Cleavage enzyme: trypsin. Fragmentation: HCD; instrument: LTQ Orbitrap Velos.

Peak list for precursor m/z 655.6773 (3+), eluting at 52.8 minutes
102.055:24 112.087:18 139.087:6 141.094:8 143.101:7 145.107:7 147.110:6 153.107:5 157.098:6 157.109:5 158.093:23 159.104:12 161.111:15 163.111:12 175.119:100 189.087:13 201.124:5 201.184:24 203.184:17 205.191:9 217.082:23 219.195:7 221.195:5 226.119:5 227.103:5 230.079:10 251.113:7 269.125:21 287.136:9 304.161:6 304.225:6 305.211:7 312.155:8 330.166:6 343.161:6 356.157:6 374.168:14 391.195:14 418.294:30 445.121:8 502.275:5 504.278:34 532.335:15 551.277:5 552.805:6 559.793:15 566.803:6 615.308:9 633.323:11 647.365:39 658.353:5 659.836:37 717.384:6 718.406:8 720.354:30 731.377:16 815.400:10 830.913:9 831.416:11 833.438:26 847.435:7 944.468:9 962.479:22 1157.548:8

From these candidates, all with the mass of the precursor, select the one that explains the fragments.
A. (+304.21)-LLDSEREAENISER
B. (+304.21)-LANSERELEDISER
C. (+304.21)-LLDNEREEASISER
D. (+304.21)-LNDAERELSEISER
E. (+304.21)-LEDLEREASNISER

D. b and y ions matched to peaks: 7 for A, 8 for B, 7 for C, 18 for D and 7 for E.

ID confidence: 99%
Explained peaks: y1 +R = 175.119; y2 +E = 304.161; y3 +S = 391.195; y4 +I = 504.278; y5 +E = 633.323; y6 +S = 720.354; y7 +L = 833.438; y8 +E = 962.479; y9^2 +R = 559.793; y11^2 +AE = 659.836; b1 +(+304.21)-L = 418.294; b2 +N = 532.335; b3 +D = 647.365; b4 +A = 718.406; b5 +E = 847.435; b6^2 +R = 502.275; b7^2 +E = 566.803; b10^2 +LSE = 731.377; y1-H2O = 157.109; y1-NH3 = 158.093; y2-NH3 = 287.136; y3-NH3 = 374.168; y5-H2O = 615.308; y8-H2O = 944.468; y9-NH3^2 = 551.277; b9-NH3^2 = 658.353; int. SE-CO = 189.087; int. LS = 201.124; int. SE = 217.082; int. ND = 230.079; int. ELS-H2O = 312.155; int. ELS = 330.166; imm E = 102.055; imm R-NH3 = 112.087; cleaved tag = 305.211